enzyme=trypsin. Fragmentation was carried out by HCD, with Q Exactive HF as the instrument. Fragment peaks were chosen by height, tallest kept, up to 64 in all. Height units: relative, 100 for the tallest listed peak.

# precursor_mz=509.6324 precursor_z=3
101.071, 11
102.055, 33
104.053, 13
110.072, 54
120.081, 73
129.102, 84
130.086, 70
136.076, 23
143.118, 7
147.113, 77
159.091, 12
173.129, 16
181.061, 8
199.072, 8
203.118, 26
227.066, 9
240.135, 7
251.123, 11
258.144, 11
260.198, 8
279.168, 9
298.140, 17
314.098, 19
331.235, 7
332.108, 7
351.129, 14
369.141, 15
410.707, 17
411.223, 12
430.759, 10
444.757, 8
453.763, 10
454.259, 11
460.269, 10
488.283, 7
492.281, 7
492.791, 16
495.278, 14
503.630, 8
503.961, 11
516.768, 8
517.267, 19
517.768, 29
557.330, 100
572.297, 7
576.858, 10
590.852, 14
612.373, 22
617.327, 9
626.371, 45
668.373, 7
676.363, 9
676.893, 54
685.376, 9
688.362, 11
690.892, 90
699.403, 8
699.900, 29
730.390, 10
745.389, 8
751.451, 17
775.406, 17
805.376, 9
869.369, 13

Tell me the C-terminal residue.
Lysine, K.

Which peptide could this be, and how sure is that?
WIRTSLARPVAEK
Estimated confidence: very strong, 99%

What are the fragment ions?
m/z 147.113: y1 +K
m/z 492.791: b8^2
m/z 590.852: b10^2 +PV
m/z 626.371: b11^2 +A
m/z 690.892: b12^2 +E
m/z 129.102: y1-H2O
m/z 130.086: y1-NH3
m/z 258.144: y2-H2O
m/z 503.630: prec-H2O^3
m/z 503.961: prec-NH3^3
m/z 102.055: E immonium
m/z 159.091: W immonium
Probably mixed in: EDSMPEALK (2+, m/z 510.24): y2 260.198, y3 331.235, b3 332.108, y5 557.330, y7 775.406